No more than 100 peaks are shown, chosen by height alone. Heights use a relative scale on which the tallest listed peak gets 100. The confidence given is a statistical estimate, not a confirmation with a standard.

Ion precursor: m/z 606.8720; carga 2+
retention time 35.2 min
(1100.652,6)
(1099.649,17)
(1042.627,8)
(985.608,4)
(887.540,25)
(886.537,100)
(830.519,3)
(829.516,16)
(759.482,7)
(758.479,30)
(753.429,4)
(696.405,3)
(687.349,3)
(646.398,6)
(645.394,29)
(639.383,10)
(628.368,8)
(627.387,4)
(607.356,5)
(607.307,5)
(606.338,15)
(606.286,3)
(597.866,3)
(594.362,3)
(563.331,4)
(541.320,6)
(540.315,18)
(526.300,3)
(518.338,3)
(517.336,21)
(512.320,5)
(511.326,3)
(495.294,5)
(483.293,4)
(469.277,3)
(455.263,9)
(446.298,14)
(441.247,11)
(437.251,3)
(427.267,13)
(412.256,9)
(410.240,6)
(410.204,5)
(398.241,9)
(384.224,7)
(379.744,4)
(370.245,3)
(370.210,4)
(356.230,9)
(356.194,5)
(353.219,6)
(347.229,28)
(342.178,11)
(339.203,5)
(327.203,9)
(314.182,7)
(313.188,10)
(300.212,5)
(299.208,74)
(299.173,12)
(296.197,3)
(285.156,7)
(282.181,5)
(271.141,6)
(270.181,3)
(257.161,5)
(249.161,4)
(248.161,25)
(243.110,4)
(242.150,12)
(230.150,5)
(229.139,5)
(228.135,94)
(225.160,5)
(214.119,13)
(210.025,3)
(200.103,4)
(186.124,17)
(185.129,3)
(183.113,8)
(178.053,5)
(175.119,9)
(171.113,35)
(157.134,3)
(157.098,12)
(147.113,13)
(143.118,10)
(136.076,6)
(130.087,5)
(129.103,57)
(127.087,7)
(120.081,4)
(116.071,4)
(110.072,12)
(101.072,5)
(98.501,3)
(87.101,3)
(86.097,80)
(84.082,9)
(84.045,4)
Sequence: LGGVGAIQAVVTK - 0.99
Modified residues: none
Chemical formula: C54H97N15O16
Theoretical neutral mass: 1211.7238 Da
Matched intensity: 78%
Cleavages seen: 12 of 12
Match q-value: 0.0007
Species: Candidatus Nitrospira
Precursor neutral mass: 1211.729 Da
Peak identities: 84.045 Imm-Q-NH3, 84.082 Imm-K-NH3, 86.097 Imm-L/I, 87.101 Imm-L/I M+1, 101.072 Imm-Q, 129.103 y(1)-H2O, 130.087 y(1)-NH3, 143.118 a(2), 147.113 y(1), 157.098 GV internal, 157.134 AI-CO internal, 171.113 b(2), 185.129 AI internal, 200.103 QA internal, 214.119 GGV internal, 228.135 b(3), 229.139 b(3) M+1, 230.150 y(2)-H2O, 242.150 IQ internal, 248.161 y(2), 249.161 y(2) M+1, 270.181 AVV internal, 271.141 GGVG internal, 285.156 GVGA internal, 299.173 QAV internal, 299.208 a(4), 300.212 a(4) M+1, 313.188 AIQ internal, 327.203 b(4), 347.229 y(3), 356.230 a(5), 370.210 GAIQ internal, 379.744 y(7)++, 384.224 b(5), 398.241 QAVV internal, 412.256 IQAV internal, 427.267 a(6), 437.251 b(6)-H2O, 446.298 y(4), 455.263 b(6), 517.336 y(5), 518.338 y(5) M+1, 597.866 precursor-H2O++, 627.387 y(6)-H2O, 628.368 y(6)-NH3, 645.394 y(6), 646.398 y(6) M+1, 696.405 b(8), 758.479 y(7), 759.482 y(7) M+1, 829.516 y(8), 830.519 y(8) M+1, 886.537 y(9), 887.540 y(9) M+1, 985.608 y(10), 1042.627 y(11), 1099.649 y(12), 1100.652 y(12) M+1

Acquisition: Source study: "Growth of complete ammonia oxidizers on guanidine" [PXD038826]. Organism of origin: Candidatus Nitrospira inopinata. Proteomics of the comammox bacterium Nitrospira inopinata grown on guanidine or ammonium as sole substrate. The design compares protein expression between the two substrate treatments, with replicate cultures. The peptides come from proteins digested with trypsin. Instrument: Q Exactive HF; fragmentation: HCD.